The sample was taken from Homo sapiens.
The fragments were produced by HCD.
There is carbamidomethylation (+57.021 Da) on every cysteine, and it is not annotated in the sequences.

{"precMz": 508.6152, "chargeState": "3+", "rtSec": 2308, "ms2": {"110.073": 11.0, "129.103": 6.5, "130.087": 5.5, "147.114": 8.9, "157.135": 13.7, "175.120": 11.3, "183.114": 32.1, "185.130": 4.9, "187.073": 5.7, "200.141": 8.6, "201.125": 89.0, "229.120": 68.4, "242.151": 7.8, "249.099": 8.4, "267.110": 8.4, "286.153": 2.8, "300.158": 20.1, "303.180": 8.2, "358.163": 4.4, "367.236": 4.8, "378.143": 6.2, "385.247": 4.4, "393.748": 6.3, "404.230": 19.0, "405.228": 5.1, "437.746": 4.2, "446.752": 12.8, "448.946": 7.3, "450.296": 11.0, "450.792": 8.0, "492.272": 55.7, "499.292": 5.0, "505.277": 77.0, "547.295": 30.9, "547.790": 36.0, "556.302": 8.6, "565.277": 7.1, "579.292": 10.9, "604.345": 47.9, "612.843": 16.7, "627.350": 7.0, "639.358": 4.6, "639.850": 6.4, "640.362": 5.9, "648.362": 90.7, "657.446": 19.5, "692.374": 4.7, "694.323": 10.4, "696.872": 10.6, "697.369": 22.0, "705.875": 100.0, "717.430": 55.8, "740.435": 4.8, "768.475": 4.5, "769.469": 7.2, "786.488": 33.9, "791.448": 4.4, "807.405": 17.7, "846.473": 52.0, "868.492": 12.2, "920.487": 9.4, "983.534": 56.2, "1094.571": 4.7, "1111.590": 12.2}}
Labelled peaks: 175.120: y1 +R, 303.180: y2 +Q, 404.230: y3 +T, 505.277: y4 +T, 604.345: y5 +V, 717.430: y6 +L, 846.473: y7 +E, 983.534: y8 +H, 492.272: y8++, 1111.590: y9 +Q, 556.302: y9++, 612.843: y10++ +L, 648.362: y11++ +A, 705.875: y12++ +D, 229.120: b2 +LD, 300.158: b3 +A, 807.405: b7, 920.487: b8 +L, 286.153: y2-NH3, 1094.571: y9-NH3, 547.295: y9-H2O++, 547.790: y9-NH3++, 639.358: y11-H2O++, 639.850: y11-NH3++, 696.872: y12-H2O++, 697.369: y12-NH3++, 201.125: a2, 157.135: int AL-CO, 185.130: int AL, 187.073: int DA, 242.151: int LQ, 249.099: int HE-H2O, 267.110: int HE, 110.073: immonium H
Top candidate: LDALQHELVTTQR - 0.99
Modified residues: none; Molecular formula: C65H110N20O22; Bond coverage: 12 of 12; Protein: HAUS augmin-like complex subunit 8 (HAUS8, Q9BT25); Residues: 262-274; Order not fixed by the main ion series: none